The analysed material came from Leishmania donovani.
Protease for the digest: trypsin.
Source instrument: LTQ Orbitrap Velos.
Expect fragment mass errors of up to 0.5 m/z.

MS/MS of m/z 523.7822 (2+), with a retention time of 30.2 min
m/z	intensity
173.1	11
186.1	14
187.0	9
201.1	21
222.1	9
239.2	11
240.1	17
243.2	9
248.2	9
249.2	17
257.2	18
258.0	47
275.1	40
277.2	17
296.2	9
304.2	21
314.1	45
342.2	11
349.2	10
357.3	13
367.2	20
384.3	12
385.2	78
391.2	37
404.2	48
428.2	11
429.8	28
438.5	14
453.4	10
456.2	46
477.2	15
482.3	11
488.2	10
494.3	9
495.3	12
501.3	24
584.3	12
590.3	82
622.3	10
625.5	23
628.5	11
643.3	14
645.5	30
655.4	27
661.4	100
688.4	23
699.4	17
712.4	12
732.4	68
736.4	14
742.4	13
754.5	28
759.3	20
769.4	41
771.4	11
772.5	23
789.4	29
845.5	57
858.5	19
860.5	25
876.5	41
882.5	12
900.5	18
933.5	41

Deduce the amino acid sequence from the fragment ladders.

At charge 2+, a precursor m/z of 523.7822 gives a neutral mass of 1045.550 Da.

y ions, from the C-terminus, starting at water plus a proton (19.018):
y2 275.1: +256.1 = maybe K/Q + K/Q
y3 404.2: +129.1 = E
y5 645.5: +241.3 = a gap (could be K/Q + L/I, in either order)
y6 732.4: +86.9 = S
y7 789.4: +57.0 = G
y8 876.5: +87.1 = S
y9 933.5: +57.0 = G
Between the last y ion and the whole peptide (MH+): 113.1 = L/I

Stepping through the b ions from the N-terminus, beginning from a proton (1.007):
b? 258.0: +257.0 = a gap (could be A + W, or C(+57.02) + P, or E + K/Q, or R + T, in either order)
b? 643.3: +385.3 = a gap (residues unknown)
b? 772.5: +129.2 = E
b? 900.5: +128.0 = K/Q
How far from the last b ion to MH+ minus water? 128.0 = K/Q

Combined: LGSGS[241.3 Da]E(K/Q)(K/Q). These steps give only the mass of each gap. L stands for leucine or isoleucine, which have the same mass.

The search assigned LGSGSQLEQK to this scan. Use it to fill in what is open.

- QL: calculated 241.143, observed 241.3
The peptide's calculated mass is 1045.540 Da.

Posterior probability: 99%
Labelled peaks:
y6 732.4
y3 404.2
b3 258.0
y9 933.5
y8 876.5
y2 275.1
y5 645.5
y7 789.4
b8-H2O 754.5
b8 772.5
y8-H2O 858.5
y2-H2O 257.2
b9 900.5
b3-H2O 240.1
b7 643.3
b5-H2O 384.3
b9-H2O 882.5
y7-H2O 771.4